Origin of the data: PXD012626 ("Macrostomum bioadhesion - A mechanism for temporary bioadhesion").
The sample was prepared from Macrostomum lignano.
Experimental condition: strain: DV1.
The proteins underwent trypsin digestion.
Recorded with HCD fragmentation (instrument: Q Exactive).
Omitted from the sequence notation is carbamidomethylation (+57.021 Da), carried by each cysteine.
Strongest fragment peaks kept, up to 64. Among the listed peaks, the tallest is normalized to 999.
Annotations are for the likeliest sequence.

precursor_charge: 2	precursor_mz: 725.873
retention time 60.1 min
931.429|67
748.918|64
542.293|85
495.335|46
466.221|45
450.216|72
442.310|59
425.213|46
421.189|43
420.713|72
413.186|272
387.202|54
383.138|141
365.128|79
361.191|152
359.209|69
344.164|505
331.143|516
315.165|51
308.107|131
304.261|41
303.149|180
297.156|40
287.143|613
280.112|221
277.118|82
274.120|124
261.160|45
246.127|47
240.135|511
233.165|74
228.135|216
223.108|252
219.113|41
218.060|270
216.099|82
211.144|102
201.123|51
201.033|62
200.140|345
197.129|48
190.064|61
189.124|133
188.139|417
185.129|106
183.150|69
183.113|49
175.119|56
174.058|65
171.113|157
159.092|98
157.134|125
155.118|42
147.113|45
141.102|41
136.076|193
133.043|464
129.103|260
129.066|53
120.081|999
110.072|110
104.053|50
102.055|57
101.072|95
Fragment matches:
189.124  y2 +LG
228.135  b2 +NI
315.165  b3 +S
542.293  b5 +QV
931.429  b8 +TQC
171.113  y2-H2O
297.156  b3-H2O
425.213  b4-H2O
200.140  a2
421.189  internal CLF
101.072  immonium Q
120.081  immonium F
133.043  immonium C(cam)
Possible sequences:
  NISQVTQCLFALG | 0.80
Observed mass: 1449.731 Da